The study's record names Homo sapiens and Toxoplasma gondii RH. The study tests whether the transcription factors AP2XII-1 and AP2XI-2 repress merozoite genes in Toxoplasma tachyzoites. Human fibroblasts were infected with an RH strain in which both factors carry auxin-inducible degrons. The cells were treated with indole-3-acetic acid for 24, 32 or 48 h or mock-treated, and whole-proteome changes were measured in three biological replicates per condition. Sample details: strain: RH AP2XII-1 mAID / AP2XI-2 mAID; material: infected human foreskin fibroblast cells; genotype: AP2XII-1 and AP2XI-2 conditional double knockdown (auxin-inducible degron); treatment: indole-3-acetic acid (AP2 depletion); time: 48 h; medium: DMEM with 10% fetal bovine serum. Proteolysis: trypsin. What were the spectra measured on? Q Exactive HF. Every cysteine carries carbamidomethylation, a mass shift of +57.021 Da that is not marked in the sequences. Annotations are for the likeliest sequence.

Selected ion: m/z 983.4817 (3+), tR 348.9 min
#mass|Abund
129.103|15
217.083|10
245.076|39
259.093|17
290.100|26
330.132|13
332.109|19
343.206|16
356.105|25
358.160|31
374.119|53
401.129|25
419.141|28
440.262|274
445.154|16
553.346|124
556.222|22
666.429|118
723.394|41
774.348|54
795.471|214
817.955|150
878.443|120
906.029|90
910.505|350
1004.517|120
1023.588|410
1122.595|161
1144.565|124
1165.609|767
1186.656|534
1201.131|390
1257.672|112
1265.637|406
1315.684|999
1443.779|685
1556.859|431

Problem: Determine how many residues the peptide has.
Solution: A total of 26 residues.

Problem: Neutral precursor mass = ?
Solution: Neutral mass: 2947.423 Da; formula: (m/z − 1.00728) × 3.

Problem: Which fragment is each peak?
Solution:
m/z 343.206: y3 +APR
m/z 440.262: y4 +P
m/z 553.346: y5 +L
m/z 666.429: y6 +L
m/z 795.471: y7 +E
m/z 910.505: y8 +D
m/z 1023.588: y9 +L
m/z 1186.656: y10 +Y
m/z 1315.684: y11 +E
m/z 1443.779: y12 +K
m/z 1556.859: y13 +L
m/z 1165.609: y20++
m/z 1201.131: y21++ +A
m/z 1265.637: y22++ +E
m/z 290.100: b3 +SSD
m/z 419.141: b4 +E
m/z 401.129: b4-H2O
m/z 217.083: int DE-CO
m/z 245.076: int DE
m/z 259.093: int EE
m/z 330.132: int EEA
m/z 332.109: int SDE
m/z 358.160: int LED
m/z 374.119: int DEE
m/z 445.154: int DEEA

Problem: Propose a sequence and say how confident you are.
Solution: SSDEEASSLEDELLKEYLDELLPAPR
Assignment confidence: near certain
Could also be: none found

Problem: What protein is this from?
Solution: Breast carcinoma amplified sequence protein 2 (BN1205_103480, V4YU10, Toxoplasma gondii), residues 89 to 114.

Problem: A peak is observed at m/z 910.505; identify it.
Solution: That peak, m/z 910.505, is y8: the last 8 residues (DELLPAPR), charge 1+.